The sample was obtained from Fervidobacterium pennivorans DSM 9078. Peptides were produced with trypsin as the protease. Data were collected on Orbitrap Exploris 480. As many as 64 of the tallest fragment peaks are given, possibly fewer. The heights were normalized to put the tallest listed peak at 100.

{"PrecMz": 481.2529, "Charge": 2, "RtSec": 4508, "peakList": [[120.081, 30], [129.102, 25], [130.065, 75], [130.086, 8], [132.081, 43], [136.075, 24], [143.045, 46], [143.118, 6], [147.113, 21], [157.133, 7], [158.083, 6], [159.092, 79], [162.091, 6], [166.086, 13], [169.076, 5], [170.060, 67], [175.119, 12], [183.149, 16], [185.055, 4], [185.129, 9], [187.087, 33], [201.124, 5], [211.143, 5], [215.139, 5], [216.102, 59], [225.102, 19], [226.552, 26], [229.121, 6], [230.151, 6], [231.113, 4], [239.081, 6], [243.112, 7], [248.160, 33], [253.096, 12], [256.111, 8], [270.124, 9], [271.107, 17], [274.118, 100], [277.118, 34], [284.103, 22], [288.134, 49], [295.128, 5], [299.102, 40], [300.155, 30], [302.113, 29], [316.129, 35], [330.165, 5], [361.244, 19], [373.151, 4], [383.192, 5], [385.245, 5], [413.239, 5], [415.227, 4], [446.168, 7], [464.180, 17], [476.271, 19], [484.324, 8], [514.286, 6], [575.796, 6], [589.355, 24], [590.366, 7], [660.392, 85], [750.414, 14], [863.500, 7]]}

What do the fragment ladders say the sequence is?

At charge 2+, a precursor m/z of 481.2529 gives a neutral mass of 960.491 Da.

Stepping through the y ions from the C-terminus, beginning from water plus a proton (19.018):
y1 147.113: +128.095 = K
y2 248.160: +101.047 = T
y3 361.244: +113.084 = L/I
y4 476.271: +115.027 = D
y5 589.355: +113.084 = L/I
y6 660.392: +71.037 = A
Spacing between the final y ion and MH+: 301.11 = possibly D + W (order not shown)

b ions in order from the N-terminus, measured from a proton (1.007):
b2 302.113: +301.106 = possibly D + W (order not shown)
b3 373.151: +71.038 = A

These singly charged ions give only part of the sequence: (301.106 Da)ALDLTK. Each L may be isoleucine.

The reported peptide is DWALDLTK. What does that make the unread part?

301.106 = DW (calculated 301.106)
The whole peptide comes to 960.492 Da, against 960.491 measured.

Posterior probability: 99%
Peak identities: y1 147.113, y2 248.160, y3 361.244, y4 476.271, y5 589.355, y6 660.392, b2 302.113, b3 373.151, y1-H2O 129.102, y1-NH3 130.086, y2-H2O 230.151, y7-NH3++ 415.227, b2-H2O 284.103, a2 274.118, int. ALD 300.155, int. DLT 330.165, int. ALDL 413.239, Imm-W 159.092